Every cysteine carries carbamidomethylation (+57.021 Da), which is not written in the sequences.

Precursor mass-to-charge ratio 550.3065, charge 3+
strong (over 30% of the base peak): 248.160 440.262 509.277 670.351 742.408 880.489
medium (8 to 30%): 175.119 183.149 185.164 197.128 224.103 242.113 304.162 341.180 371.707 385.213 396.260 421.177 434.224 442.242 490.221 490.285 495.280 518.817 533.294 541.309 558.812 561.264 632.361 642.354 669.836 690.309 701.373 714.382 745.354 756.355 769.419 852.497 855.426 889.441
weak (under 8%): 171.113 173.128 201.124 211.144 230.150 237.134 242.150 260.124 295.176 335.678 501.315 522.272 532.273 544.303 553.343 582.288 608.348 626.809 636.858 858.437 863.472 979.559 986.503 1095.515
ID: RGEVVEPLHVVGETK 99%
PTMs: none; Calculated mass: 1647.8944 Da; Matched intensity: 50%; Bond coverage: 9 of 14; Protein match: Type 2 topoisomerase subunit B (gyrB, O67137); Residues: 153-167; Taxon: Aquifex aeolicus; Order not shown by the fragments: R1-V4, P7-L8, T14-K15
Peaks accounted for: 248.160 [y2], 434.224 [y4], 533.294 [y5], 632.361 [y6], 769.419 [y7], 385.213 [y7++], 979.559 [y9], 490.285 [y9++], 442.242 [b4], 541.309 [b5], 670.351 [b6], 335.678 [b6++], 880.489 [b8], 509.277 [b9++], 558.812 [b10++], 608.348 [b11++], 636.858 [b12++], 701.373 [b13++], 230.150 [y2-H2O], 863.472 [b8-NH3], 642.354 [a6], 852.497 [a8], 544.303 [p-H2O+++], 183.149 [internal PL-CO], 211.144 [internal PL], 237.134 [internal HV]

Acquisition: Sample species: Aquifex aeolicus. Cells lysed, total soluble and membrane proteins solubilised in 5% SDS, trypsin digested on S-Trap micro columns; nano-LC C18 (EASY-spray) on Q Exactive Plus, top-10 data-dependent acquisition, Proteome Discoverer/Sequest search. Sample details: strain: VF5; material: cells; medium: SME mineral medium with thiosulfate under H2/CO2; time: late exponential phase; extract: total protein extract (5% SDS), S-Trap digestion. The proteins had been digested by trypsin. Fragmentation used: HCD.